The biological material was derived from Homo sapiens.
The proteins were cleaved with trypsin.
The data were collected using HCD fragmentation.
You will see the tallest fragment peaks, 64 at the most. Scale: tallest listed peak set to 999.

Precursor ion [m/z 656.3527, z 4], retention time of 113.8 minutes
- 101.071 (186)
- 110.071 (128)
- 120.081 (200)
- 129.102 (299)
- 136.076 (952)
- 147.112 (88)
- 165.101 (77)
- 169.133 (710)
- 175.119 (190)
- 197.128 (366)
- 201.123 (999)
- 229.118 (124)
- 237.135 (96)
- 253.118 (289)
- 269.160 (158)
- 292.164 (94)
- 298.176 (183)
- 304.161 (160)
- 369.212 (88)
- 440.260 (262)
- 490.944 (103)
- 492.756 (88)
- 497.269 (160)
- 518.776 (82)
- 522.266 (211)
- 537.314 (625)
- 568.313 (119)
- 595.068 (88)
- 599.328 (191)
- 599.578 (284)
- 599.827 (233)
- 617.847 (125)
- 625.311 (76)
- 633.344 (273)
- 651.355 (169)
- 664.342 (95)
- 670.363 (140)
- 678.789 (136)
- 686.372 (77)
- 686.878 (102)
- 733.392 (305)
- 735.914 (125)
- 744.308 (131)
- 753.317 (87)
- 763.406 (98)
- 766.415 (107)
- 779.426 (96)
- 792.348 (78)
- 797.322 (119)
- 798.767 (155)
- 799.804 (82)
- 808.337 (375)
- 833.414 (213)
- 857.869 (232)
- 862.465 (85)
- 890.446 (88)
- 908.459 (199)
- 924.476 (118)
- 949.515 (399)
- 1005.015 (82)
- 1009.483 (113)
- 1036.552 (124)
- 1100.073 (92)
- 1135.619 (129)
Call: DIPVTAQPSKDVHVVKEQNPPPAR
Posterior probability: 99%
Lower-ranked matches: none
Precursor mass error: -4.1 ppm; Matched intensity: 62%; Backbone bonds with an ion: 14 of 23; Protein match: TP53-binding protein 1 (TP53BP1, Q12888); Residues: 235-258; Organism: Homo sapiens; Observed mass: 2621.382 Da; Order not fixed by the main ion series: D1-I2, T5-Q7, P8-D11, E17-Q18, P21-A23
Explained peaks:
101.07  immonium Q
110.07  immonium H
169.13  internal-PV-CO
175.12  y1+
197.13  internal-PV
201.12  a2+
229.12  b2+
237.14  internal-VH
269.16  y5++
292.16  internal-PPP
298.18  a3+
369.21  internal-PVTA
440.26  y4+
490.94  y13+++
497.27  internal-PVTAQ
518.78  y9++
537.31  y5+
568.31  y10++
599.33  y22++++
599.58  y22++++ 13C
599.83  y22++++ 13C2
617.85  y11++
633.34  y17+++
651.36  y6+
664.34  internal-PSKDVH
686.37  y12++
686.88  y12++ 13C
733.39  y20+++
735.91  y13++
766.42  y21+++
798.77  y22+++
890.45  y8-H2O+
908.46  y8+
949.52  y17++
1036.55  y9+
1135.62  y10+